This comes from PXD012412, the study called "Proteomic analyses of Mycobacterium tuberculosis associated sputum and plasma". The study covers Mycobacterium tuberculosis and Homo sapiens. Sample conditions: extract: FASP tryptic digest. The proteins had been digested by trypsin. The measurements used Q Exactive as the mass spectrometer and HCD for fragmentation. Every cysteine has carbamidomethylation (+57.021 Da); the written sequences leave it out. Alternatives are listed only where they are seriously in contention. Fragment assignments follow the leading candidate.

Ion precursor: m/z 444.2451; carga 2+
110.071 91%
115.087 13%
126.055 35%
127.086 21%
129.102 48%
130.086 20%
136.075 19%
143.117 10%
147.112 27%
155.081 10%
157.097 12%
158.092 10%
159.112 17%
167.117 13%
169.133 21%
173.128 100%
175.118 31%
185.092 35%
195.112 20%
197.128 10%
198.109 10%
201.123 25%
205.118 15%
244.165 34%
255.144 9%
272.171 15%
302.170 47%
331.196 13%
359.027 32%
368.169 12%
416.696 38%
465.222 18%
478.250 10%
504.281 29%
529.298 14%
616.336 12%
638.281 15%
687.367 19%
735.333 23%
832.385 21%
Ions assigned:
mz,ion
173.128,a2
302.170,b3
175.118,y1
201.123,b2
272.171,y2
529.298,b5
616.336,b6
158.092,y1-NH3
255.144,y2-NH3
Possible peptides:
  TVTVQSPR: 0.70
  IGTSTSPPK: 0.10
The evidence is split between these peptides.
Measured neutral mass: 886.476 Da